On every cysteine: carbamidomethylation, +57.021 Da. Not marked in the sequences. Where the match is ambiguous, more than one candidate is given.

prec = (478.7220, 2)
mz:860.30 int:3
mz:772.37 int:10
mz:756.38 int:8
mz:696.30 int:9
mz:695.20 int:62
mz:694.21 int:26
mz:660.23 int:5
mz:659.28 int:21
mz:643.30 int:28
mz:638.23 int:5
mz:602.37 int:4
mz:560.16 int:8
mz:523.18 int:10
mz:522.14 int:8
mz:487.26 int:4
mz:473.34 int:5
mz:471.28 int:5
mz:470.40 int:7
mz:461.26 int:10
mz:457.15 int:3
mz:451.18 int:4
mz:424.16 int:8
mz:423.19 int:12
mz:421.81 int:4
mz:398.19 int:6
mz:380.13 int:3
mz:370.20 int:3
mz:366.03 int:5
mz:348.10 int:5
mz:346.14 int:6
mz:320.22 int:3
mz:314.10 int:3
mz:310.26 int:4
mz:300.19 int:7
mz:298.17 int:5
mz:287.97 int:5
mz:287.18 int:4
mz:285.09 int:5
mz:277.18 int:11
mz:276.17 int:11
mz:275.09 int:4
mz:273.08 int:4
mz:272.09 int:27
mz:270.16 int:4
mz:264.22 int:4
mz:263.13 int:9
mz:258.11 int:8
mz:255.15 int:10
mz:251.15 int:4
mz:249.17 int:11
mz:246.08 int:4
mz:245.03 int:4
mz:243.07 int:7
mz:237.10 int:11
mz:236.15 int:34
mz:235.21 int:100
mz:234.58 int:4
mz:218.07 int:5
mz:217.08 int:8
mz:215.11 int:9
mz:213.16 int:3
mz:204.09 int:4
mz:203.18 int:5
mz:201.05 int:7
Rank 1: DFGDVFEK - fairly high
Mods: none | Chemical formula: C44H61N9O15 | Calculated mass: 955.4287 Da | Precursor mass error: +0.8 ppm | From protein: Uncharacterized protein YvbH (yvbH, O32245) | Organism: Bacillus subtilis
Peak labels:
235.21: a2
245.03: b2-H2O
258.11: y2-H2O
263.13: b2
276.17: y2
320.22: b3
423.19: y3
694.21: y6

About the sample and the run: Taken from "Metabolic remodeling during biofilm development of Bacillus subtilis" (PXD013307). Sample source (organism): Bacillus subtilis subsp. subtilis NCIB 3610 = ATCC 6051 = DSM 10. Experimental condition: strain: NCIB 3610; material: pellicle biofilm cells; time: 32 h. Proteolytic enzyme: trypsin. MS2 fragmentation method: HCD. The fragment scans are low resolution (about ±0.5 m/z).